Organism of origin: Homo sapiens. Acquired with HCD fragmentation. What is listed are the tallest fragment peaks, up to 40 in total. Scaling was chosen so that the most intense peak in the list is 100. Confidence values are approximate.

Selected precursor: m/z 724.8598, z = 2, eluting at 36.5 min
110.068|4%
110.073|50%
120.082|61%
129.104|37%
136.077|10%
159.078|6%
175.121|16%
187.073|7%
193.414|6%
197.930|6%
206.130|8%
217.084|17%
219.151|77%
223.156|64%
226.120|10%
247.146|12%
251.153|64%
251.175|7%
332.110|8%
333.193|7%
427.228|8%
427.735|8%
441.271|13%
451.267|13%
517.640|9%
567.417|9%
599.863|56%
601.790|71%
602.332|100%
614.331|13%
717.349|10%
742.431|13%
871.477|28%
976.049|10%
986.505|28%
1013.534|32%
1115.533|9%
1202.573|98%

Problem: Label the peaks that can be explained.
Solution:
- y1 +R, 175.121
- y3 +YL, 451.267
- y4 +Y, 614.331
- y5 +K, 742.431
- y6 +E, 871.477
- y7 +D, 986.505
- y8 +E, 1115.533
- y9 +S, 1202.573
- y9^2, 601.790
- b2 +FV, 247.146
- y6-18^2, 427.228
- a2, 219.151
- int SE, 217.084
- int SED, 332.110
- imm F, 120.082
- imm Y, 136.077

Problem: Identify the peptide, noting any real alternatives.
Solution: {"FVSEDEKYYLR": "secure"}

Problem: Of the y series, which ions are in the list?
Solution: y1, y3, y4, y5, y6, y7, y8 and y9.